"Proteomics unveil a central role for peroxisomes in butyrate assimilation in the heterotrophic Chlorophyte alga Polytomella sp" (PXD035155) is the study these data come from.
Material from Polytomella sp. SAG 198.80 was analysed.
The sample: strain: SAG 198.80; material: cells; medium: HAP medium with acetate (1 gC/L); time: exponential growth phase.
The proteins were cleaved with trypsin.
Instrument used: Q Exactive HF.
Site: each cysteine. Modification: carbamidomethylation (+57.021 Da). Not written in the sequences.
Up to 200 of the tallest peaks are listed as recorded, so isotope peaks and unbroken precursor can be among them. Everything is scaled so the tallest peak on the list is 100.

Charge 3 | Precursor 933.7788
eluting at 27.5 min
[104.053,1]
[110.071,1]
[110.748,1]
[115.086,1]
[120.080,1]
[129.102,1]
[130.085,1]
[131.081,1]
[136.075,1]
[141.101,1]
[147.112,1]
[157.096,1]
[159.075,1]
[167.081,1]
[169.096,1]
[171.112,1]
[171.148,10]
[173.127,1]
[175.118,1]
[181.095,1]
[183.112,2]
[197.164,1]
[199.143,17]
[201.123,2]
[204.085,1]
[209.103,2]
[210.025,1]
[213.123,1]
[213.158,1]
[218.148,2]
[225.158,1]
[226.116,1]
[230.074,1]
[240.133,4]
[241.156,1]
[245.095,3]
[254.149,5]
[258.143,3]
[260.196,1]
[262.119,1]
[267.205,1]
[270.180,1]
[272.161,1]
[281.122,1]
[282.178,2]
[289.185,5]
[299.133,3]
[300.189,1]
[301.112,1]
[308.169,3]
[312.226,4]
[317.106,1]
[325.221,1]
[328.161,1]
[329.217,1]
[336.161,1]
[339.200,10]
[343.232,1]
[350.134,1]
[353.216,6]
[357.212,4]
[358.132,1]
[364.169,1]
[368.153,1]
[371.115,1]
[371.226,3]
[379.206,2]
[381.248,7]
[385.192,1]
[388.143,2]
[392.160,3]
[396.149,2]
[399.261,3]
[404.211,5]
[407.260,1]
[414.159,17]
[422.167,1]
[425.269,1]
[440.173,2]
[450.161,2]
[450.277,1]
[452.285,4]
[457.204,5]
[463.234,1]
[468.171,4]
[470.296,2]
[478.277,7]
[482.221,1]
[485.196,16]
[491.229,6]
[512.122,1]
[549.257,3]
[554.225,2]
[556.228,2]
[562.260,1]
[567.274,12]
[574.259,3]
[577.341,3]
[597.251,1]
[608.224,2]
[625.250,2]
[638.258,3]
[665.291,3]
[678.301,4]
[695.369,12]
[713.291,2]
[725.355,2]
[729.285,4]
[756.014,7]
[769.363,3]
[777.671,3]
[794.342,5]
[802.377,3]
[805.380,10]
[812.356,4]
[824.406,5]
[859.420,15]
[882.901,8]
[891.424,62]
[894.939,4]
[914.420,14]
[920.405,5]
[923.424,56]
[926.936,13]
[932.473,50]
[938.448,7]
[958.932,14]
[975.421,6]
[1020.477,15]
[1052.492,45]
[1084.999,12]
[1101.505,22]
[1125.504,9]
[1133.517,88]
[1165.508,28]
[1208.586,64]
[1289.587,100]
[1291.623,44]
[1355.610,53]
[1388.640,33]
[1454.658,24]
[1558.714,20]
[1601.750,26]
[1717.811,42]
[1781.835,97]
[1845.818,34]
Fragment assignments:
147.112	y1 +K
218.148	y2 +A
289.185	y3 +A
404.211	y4 +D
567.274	y5 +Y
695.369	y6 +K
824.406	y7 +E
938.448	y8 +N
1052.492	y9 +N
1208.586	y11 +GV
1355.610	y12 +M[Oxidation]
1601.750	y14 +FV
1845.818	y16 +PM[Oxidation]
923.424	y16++
958.932	y17++ +A
1165.508	y21++
199.143	b2 +VV
312.226	b3 +I
399.261	b4 +S
470.296	b5 +A
129.102	y1-H2O
130.085	y1-NH3
201.123	y2-NH3
272.161	y3-NH3
549.257	y5-H2O
1291.623	y12-CH4SO
1781.835	y16-CH4SO
891.424	y16-CH4SO++
914.420	y16-H2O++
926.936	y17-CH4SO++
1133.517	y21-CH4SO++
381.248	b4-H2O
452.285	b5-H2O
171.148	a2
281.122	int. PSN-H2O
282.178	int. VIS-H2O
299.133	int. PSN
300.189	int. VIS
301.112	int. NDA
317.106	int. SND
328.161	int. VNN
350.134	int. YDA
358.132	int. NNE
371.226	int. VISA
388.143	int. SNDA
392.160	int. PM[Oxidation]F
414.159	int. PSND
457.204	int. VNNE
485.196	int. PSNDA
491.229	int. PM[Oxidation]FV
104.053	M immonium
120.080	F immonium
136.075	Y immonium
Peptide matches:
1) VVISAPSNDAPM[Oxidation]FVM[Oxidation]GVNNEKYDAAK [99%]
Molecular formula: C121H191N31O41S2
Calculated mass: 2798.3255 Da
Precursor mass error: -3.9 ppm
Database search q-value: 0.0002
Measured neutral mass: 2798.315 Da